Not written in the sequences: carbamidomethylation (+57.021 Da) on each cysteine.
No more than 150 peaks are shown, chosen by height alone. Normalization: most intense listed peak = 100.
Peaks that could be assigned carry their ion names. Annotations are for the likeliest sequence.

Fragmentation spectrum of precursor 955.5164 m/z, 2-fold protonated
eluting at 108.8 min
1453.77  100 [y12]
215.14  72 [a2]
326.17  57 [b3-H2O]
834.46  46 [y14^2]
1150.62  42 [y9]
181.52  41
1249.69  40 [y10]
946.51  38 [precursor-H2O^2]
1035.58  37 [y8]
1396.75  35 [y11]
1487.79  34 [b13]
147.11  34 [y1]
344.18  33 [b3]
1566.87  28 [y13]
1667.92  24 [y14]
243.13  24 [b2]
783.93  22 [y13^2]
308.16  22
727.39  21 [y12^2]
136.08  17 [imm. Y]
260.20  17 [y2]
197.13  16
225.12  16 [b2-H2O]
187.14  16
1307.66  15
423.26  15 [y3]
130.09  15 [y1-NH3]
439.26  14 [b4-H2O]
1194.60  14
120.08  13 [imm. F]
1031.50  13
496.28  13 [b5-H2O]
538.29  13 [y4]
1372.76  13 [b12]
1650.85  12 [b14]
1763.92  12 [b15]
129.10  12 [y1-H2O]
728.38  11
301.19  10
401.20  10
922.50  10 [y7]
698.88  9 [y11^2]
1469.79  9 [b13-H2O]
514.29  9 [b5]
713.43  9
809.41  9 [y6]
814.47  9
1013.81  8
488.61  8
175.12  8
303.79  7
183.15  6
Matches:
* EITLGFVDLLRDDYIK [0.99]
Modified residues: none; Calculated monoisotopic mass: 1909.0197 Da; Explained intensity: 80%; Precursor neutral mass: 1909.018 Da; Residues the ladder does not order: E1-I2, R11-D12

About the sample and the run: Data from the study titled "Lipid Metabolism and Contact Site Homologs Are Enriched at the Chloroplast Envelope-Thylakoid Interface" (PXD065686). Material from Lathyrus oleraceus was analysed. The sample: material: chloroplast membrane fraction; extract: sucrose gradient membrane fraction, in-gel tryptic digest. The enzyme used for digestion was trypsin. The experiment used Orbitrap Eclipse as its mass spectrometer.